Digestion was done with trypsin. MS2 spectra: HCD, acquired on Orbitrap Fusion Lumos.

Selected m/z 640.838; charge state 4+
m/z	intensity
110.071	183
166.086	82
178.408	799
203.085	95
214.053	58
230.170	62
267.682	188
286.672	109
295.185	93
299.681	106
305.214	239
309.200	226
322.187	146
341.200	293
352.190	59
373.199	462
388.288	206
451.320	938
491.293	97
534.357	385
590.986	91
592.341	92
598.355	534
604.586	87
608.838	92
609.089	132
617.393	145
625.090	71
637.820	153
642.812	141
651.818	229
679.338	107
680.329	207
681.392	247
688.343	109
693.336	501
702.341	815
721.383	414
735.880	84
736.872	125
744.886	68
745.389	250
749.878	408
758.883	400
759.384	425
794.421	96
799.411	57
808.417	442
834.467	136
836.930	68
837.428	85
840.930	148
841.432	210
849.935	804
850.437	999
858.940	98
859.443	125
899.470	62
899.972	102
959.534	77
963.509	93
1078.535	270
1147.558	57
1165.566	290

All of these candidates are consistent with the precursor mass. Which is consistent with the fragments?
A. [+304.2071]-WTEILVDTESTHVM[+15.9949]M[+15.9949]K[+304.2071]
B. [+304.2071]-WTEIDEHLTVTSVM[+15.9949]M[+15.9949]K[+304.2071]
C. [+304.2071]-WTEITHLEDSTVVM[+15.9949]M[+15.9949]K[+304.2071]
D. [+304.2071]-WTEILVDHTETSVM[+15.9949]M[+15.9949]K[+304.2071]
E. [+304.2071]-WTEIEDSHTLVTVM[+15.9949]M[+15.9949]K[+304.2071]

Answer: E

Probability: 99%
Assigned peaks: 850.437: b12-H2O^2 iso1, 451.320: y1, 702.341: b9^2, 849.935: b12-H2O^2, 598.355: y2, 693.336: b9-H2O^2, 373.199: y3^2, 808.417: b11^2, 759.384: b10^2 iso1, 721.383: b3, 749.878: b10-H2O^2, 758.883: b10^2, 534.357: y2-CH4SO, 341.200: y3-CH4SO^2, 1165.566: b7, 1078.535: b6, 745.389: y3, 681.392: y3-CH4SO, 305.214: whole tag, 651.818: b8^2, 267.682: y2-CH4SO^2, 110.071: imm H, 642.812: b8-H2O^2, 834.467: b4, 859.443: b12^2 iso1, 299.681: y2^2, 899.972: b13-H2O^2 iso1, 858.940: b12^2, 491.293: b1, 963.509: b5, 592.341: b2, 899.470: b13-H2O^2, 1147.558: b7-H2O, 799.411: y11^2